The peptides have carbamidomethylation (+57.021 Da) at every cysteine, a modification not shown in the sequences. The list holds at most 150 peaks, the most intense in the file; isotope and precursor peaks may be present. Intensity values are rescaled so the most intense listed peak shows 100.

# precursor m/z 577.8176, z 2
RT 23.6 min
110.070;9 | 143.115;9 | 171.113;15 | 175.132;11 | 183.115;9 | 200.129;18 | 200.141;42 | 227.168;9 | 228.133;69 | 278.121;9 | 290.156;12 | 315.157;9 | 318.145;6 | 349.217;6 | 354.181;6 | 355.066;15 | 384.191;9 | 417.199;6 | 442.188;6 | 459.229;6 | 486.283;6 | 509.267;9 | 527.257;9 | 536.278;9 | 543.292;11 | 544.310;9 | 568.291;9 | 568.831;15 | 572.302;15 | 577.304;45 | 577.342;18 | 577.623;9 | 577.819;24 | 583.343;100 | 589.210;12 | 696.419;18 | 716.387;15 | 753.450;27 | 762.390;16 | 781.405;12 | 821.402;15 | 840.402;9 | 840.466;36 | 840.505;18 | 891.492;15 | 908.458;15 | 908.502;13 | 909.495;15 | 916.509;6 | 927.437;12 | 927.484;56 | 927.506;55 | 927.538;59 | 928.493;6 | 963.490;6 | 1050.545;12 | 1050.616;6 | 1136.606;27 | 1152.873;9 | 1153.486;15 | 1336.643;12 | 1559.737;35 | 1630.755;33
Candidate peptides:
#1 NLSSGLPPLEK, 90%
Mods: none; Intensity explained: 42%; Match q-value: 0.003; Precursor neutral mass: 1153.621 Da; Order not shown by the fragments: N1-L2, P8-K11
Identified fragments:
143.115 internal GL-CO
171.113 internal GL
200.141 a2
228.133 b2
315.157 b3
384.191 b4-H2O
442.188 b5-NH3
459.229 b5
486.283 y4
544.310 a6
568.831 parent-H2O 2+
572.302 b6
577.819 parent 2+
583.343 y5
696.419 y6
753.450 y7
840.466 y8
909.495 y9-H2O
927.506 y9

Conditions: Species: Opisthorchis viverrini. Digestion enzyme: trypsin. Acquisition was done on TripleTOF 6600.